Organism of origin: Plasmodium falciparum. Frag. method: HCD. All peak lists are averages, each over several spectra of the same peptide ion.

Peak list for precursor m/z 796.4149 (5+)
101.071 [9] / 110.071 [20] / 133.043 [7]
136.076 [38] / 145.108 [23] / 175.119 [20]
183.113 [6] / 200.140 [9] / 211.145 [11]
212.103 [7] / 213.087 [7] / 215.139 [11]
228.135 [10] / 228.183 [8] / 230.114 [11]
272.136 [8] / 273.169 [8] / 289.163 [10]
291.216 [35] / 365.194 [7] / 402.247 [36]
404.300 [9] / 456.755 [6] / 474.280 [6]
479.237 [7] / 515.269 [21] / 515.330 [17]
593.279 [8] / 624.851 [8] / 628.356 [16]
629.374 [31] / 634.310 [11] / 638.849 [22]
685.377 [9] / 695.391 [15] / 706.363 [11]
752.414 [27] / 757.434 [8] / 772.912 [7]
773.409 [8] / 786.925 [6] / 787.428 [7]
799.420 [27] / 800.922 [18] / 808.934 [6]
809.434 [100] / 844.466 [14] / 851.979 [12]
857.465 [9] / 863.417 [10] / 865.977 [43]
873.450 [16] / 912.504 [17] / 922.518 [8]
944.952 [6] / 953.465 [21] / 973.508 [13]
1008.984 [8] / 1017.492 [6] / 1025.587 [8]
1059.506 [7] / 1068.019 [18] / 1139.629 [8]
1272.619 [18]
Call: [iTRAQ4plex]-QQNLGNIINHLNNIITQC[Carbamidomethyl]SNK[iTRAQ4plex]PSDESQNIINR
Certainty: near certain, 99%
Alternatives: none close
Modified residues: an iTRAQ 4-plex tag on the N-terminus, carbamidomethylation on C18 and an iTRAQ 4-plex tag on K21 | Calculated mass: 3977.0381 Da | Intensity explained: 80% | Stretches of unproven order: Q2-N3, S19-N20, P22-D24
Fragment ions:
  101.071 imm. Q
  110.071 imm. H
  133.043 imm. C(cam)
  145.108 intact tag
  175.119 y1
  200.140 int(NL-CO)
  212.103 int(TQ-H2O)
  215.139 int(IT)
  228.135 int(NL)
  230.114 int(TQ)
  272.136 y2-NH3
  273.169 b1
  289.163 y2
  365.194 int(INH)
  402.247 y3
  474.280 int(SNK[iTRAQ4plex])
  479.237 int(NHLN)
  515.269 b3
  515.330 y4
  628.356 b4
  629.374 y5
  634.310 int(C[Carbamidomethyl]SNK[iTRAQ4plex])
  638.849 b10^2
  685.377 b5
  695.391 b11^2
  752.414 b12^2
  757.434 y6
  772.912 y12^2
  773.409 y12^2+i
  799.420 b6
  800.922 b13-NH3^2
  809.434 b13^2
  844.466 y7
  857.465 b14-NH3^2
  865.977 b14^2
  873.450 y14^2
  912.504 b7
  922.518 b15^2
  944.952 y15-NH3^2
  953.465 y15^2
  973.508 y8
  1008.984 y16-NH3^2
  1017.492 y16^2
  1025.587 b8
  1059.506 y17-NH3^2
  1068.019 y17^2
  1139.629 b9
  1272.619 y11